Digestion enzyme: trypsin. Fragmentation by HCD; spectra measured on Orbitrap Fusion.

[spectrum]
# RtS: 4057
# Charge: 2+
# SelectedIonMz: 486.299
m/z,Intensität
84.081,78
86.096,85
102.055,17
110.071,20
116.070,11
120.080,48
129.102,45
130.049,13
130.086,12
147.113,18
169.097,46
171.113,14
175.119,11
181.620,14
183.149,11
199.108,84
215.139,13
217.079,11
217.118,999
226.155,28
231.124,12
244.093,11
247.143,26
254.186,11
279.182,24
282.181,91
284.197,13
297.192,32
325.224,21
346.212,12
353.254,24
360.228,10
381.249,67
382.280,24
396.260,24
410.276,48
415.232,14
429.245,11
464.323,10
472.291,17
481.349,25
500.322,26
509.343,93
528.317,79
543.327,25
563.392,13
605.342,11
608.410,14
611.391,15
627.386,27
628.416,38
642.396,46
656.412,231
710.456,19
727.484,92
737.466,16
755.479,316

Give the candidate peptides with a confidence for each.
#1 KPAIVFVPT, high

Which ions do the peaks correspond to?
m/z 84.08: immonium K-NH3
m/z 86.10: immonium L/I
m/z 102.06: y1-H2O
m/z 120.08: immonium F
m/z 169.10: internal-PA
m/z 199.11: y2-H2O
m/z 217.12: y2
m/z 226.16: b2
m/z 247.14: internal-VF
m/z 279.18: b3-H2O
m/z 282.18: internal-PAI
m/z 284.20: internal-AIV
m/z 297.19: b3
m/z 346.21: internal-VFV
m/z 360.23: internal-IVF
m/z 381.25: internal-PAIV
m/z 382.28: a4
m/z 410.28: b4
m/z 481.35: a5
m/z 509.34: b5
m/z 528.32: internal-PAIVF
m/z 627.39: internal-PAIVFV
m/z 628.42: a6
m/z 656.41: b6
m/z 727.48: a7
m/z 737.47: b7-H2O
m/z 755.48: b7

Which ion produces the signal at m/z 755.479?
m/z 755.479 is due to b7, that is, the first 7 residues (KPAIVFV), charge 1+.